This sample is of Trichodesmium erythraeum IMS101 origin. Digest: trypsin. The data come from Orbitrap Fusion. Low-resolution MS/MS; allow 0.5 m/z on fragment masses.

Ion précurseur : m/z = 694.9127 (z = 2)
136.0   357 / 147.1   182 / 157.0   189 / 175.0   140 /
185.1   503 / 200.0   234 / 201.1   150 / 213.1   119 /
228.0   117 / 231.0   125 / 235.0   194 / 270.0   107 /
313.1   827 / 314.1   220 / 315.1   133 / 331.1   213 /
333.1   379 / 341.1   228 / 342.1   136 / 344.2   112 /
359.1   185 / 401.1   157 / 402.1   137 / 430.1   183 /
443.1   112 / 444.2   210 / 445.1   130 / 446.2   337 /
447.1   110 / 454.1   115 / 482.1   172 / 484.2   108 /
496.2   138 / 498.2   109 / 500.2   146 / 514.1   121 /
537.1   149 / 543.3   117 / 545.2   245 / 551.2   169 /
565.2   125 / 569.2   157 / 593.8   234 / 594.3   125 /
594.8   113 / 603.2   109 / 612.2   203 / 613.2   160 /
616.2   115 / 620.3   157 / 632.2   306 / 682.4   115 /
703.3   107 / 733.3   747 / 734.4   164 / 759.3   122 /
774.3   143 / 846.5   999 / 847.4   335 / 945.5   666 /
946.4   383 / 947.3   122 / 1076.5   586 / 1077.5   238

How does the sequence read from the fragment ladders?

Precursor neutral mass is 1387.811 Da (m/z 694.9127, charge state 2+).

We read the y series from the C-terminus, starting from water plus a proton (19.018):
y1 147.1: +128.1 = K/Q
y? 333.1: +186.0 = a gap that could be W, or A + D, or E + G, or S + V
y? 446.2: +113.1 = L/I
y? 545.2: +99.0 = V
y? 632.2: +87.0 = S
y? 733.3: +101.1 = T
y? 846.5: +113.2 = L/I
y? 945.5: +99.0 = V
y? 1076.5: +131.0 = M
Final y -> MH+: 312.3 = a mass that would fit R + R

b ions in order from the N-terminus, measured from a proton (1.007):
b2 185.1: +184.1 = a gap that could be A + L/I, or P + S
b3 313.1: +128.0 = K/Q
b4 444.2: +131.1 = M
b5 543.3: +99.1 = V

These singly charged ions give only part of the sequence: <gap 184.1>(K/Q)MVLTSVL<gap 186.0>(K/Q). Mass does not tell L from I, so L stands for either.

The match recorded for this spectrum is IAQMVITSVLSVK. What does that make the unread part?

184.1: IA, 184.121 by calculation
186.0: SV, 186.100 by calculation
The peptide's calculated mass is 1387.811 Da.

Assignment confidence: 99%
Explained peaks: 147.1 y1, 333.1 y3, 446.2 y4, 545.2 y5, 632.2 y6, 733.3 y7, 846.5 y8, 945.5 y9, 1076.5 y10, 185.1 b2, 313.1 b3, 444.2 b4, 543.3 b5, 228.0 y2-H2O, 157.0 a2, 447.1 y4 M+1, 734.4 y7 M+1, 847.4 y8 M+1, 946.4 y9 M+1, 1077.5 y10 M+1